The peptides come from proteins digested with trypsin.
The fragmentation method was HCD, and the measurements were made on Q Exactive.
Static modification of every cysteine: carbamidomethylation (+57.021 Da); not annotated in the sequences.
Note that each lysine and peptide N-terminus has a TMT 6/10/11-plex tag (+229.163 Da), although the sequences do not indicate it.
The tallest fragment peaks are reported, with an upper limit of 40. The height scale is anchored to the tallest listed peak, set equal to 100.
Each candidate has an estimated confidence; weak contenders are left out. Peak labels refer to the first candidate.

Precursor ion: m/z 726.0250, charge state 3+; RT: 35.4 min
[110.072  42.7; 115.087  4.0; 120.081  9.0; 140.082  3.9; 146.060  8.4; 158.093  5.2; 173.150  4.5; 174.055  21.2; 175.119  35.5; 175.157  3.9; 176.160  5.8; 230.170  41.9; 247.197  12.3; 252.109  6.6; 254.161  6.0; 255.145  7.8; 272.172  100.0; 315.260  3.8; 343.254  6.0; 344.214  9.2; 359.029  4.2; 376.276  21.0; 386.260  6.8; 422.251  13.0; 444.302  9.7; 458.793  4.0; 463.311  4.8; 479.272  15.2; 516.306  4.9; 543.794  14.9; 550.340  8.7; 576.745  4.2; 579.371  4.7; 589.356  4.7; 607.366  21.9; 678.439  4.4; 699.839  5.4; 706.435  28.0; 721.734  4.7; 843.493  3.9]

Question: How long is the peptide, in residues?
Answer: It has 16 residues.

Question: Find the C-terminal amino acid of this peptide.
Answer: R = arginine.

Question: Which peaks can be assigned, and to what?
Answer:
175.119,y1
272.172,y2
343.254,b1
444.302,b2
607.366,b3
706.435,b4
843.493,b5
422.251,b5++
479.272,b6++
543.794,b7++
158.093,y1-NH3
254.161,y2-H2O
255.145,y2-NH3
589.356,b3-H2O
315.260,a1
579.371,a3
678.439,a4
252.109,HN internal
110.072,Imm-H
230.170,whole tag

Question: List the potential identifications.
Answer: ITYVHNELANM[Oxidation]EEDPR
Match probability: 99%